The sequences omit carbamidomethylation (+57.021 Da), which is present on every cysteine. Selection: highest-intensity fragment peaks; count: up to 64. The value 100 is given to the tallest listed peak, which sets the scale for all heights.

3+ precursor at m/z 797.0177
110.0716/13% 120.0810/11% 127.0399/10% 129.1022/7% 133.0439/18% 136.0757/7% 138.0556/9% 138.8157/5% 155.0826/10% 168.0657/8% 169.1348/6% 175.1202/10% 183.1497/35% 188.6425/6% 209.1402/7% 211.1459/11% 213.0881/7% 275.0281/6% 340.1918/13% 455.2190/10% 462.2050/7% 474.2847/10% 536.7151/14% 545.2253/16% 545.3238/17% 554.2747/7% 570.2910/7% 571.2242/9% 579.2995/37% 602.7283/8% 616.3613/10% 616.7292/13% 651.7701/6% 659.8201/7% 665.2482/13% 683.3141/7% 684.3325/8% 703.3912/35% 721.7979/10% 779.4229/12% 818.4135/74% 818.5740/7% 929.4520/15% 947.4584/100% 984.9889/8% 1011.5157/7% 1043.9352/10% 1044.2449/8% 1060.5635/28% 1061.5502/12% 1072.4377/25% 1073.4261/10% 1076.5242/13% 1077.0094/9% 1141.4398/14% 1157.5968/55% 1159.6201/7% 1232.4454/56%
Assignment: GPVYHENCDCPLEDSAAWLR
Estimated probability: 99%
Competing matches: n/a
Modifications: only the fixed ones; Share of listed intensity explained: 65%; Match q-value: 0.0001; Observed mass: 2388.031 Da; Order taken from the database: G1-P2, V3-H5, N7-D9, W18-L19
Interpreted peaks:
imm. H 110.0716
imm. C(cam) 133.0439
imm. Y 136.0757
b2 155.0826
y1 175.1202
int PL-CO 183.1497
int PL 211.1459
int PLED 455.2190
y3 474.2847
b9++ 536.7151
y4 545.3238
b5 554.2747
y10-H2O++ 570.2910
y10++ 579.2995
y5 616.3613
b10++ 616.7292
b11++ 665.2482
b6 683.3141
y6 703.3912
b12++ 721.7979
y7 818.4135
y8-H2O 929.4520
y8 947.4584
y10 1157.5968
b10 1232.4454

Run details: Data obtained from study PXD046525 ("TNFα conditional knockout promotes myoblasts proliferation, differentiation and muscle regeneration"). Taxon: Mus musculus. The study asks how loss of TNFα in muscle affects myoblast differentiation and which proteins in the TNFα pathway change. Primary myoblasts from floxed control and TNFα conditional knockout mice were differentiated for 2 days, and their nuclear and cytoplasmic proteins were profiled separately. Peptides were produced with trypsin as the protease. The instrument in this experiment was Orbitrap Exploris 480; ions were fragmented by HCD.